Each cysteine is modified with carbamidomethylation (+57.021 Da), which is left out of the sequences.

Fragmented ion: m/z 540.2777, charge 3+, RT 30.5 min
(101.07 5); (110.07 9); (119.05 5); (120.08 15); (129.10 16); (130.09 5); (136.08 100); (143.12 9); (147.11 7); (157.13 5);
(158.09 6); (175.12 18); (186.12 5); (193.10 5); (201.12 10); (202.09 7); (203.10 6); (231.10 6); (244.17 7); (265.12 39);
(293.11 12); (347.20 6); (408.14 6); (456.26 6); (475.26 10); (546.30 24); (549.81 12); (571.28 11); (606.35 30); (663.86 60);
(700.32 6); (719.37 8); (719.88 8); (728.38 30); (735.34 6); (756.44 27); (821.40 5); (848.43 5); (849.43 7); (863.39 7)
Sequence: YEDLARDPLAQTAR
Chance of being right: 0.99
Calculated monoisotopic mass: 1617.8111 Da
Precursor mass error: +0.1 ppm
Bonds covered: 9 of 13
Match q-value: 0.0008
Species: Equus caballus
Observed mass: 1617.811 Da
What each peak is:
(101.07 5) <Imm-Q>; (110.07 9) <unassigned>; (119.05 5) <unassigned>; (120.08 15) <unassigned>; (129.10 16) <unassigned>; (130.09 5) <unassigned>; (136.08 100) <Imm-Y>; (143.12 9) <unassigned>; (147.11 7) <unassigned>; (157.13 5) <unassigned>;
(158.09 6) <y1-NH3>; (175.12 18) <y1>; (186.12 5) <unassigned>; (193.10 5) <unassigned>; (201.12 10) <unassigned>; (202.09 7) <unassigned>; (203.10 6) <unassigned>; (231.10 6) <unassigned>; (244.17 7) <unassigned>; (265.12 39) <a2>;
(293.11 12) <b2>; (347.20 6) <y3>; (408.14 6) <b3>; (456.26 6) <internal DLAR>; (475.26 10) <y4>; (546.30 24) <y5>; (549.81 12) <y10(2+)>; (571.28 11) <unassigned>; (606.35 30) <y11(2+)>; (663.86 60) <y12(2+)>;
(700.32 6) <unassigned>; (719.37 8) <y13-H2O(2+)>; (719.88 8) <y13-H2O(2+) iso1>; (728.38 30) <y13(2+)>; (735.34 6) <unassigned>; (756.44 27) <y7>; (821.40 5) <unassigned>; (848.43 5) <unassigned>; (849.43 7) <unassigned>; (863.39 7) <b7>

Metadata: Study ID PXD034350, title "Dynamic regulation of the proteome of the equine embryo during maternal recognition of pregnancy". This sample is of Equus caballus origin. Experimental condition: material: embryo (conceptus). Cleavage enzyme: trypsin. MS/MS on Q Exactive HF, fragmentation by HCD.